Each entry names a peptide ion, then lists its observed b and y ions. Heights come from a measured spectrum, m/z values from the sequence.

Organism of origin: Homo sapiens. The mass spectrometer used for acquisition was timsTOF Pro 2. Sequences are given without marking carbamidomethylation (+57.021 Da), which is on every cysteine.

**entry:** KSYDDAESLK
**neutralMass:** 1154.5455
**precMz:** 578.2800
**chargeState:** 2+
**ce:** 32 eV
M/Z  Intensity [%]  ion
609.251  61.38  b5
777.362  64.16  y7
809.331  60.69  b7
896.363  73.78  b8
940.426  100.00  y8
1009.447  86.91  b9
1027.458  31.03  y9

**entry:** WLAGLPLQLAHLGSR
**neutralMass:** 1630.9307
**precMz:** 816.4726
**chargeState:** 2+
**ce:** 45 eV
M/Z  Intensity [%]  ion
300.171  45.97  b2
319.172  62.06  y3
371.208  72.41  b3
428.229  74.71  b4
541.313  52.88  b5
569.315  100.00  y5
640.353  83.35  y6
753.437  39.09  y7
881.495  34.47  y8
992.593  66.65  b9
994.579  62.65  y9
1091.632  55.76  y10
1204.716  66.65  y11
1261.738  49.41  y12
1332.775  32.18  y13

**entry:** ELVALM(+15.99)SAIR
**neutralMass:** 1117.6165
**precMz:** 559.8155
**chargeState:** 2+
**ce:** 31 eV
M/Z  Intensity [%]  ion
526.324  71.04  b5
593.308  100.00  y5
706.392  68.26  y6
760.391  60.69  b7
777.429  37.23  y7
876.497  48.27  y8

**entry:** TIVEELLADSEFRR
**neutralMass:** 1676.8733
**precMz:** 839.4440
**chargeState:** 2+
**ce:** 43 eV
M/Z  Intensity [%]  ion
215.139  72.41  b2
314.207  71.73  b3
478.288  29.66  y3
572.293  72.41  b5
685.377  77.93  b6
694.363  73.10  y5
869.498  100.00  b8
1364.680  42.07  y11
1503.769  33.79  b13

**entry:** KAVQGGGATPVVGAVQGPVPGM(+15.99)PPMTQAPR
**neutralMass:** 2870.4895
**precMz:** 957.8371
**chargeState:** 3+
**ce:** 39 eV
M/Z  Intensity [%]  ion
272.172  60.55  y2
299.208  63.72  b3
449.234  24.29  y8++
471.267  50.00  y4
561.817  49.66  b13++
572.315  30.64  y5
597.336  57.03  b14++
599.789  81.35  y11++
669.368  33.81  b8
697.850  44.73  y13++
726.360  28.17  y14++
739.410  46.12  b17++
770.416  32.74  b9
790.390  33.11  y15++
837.470  100.00  b19++
897.461  89.45  y8
953.487  46.12  y19++
966.537  22.53  b11
988.025  30.98  b22++
1065.605  32.40  b12
1122.627  13.73  b13
1193.664  17.60  b14
1198.571  48.24  y11
1292.732  44.36  b15
1300.670  29.22  b28++
1420.791  25.00  b16
1451.713  18.31  y14
1477.812  28.17  b17
1579.772  22.53  y15
1673.933  7.75  b19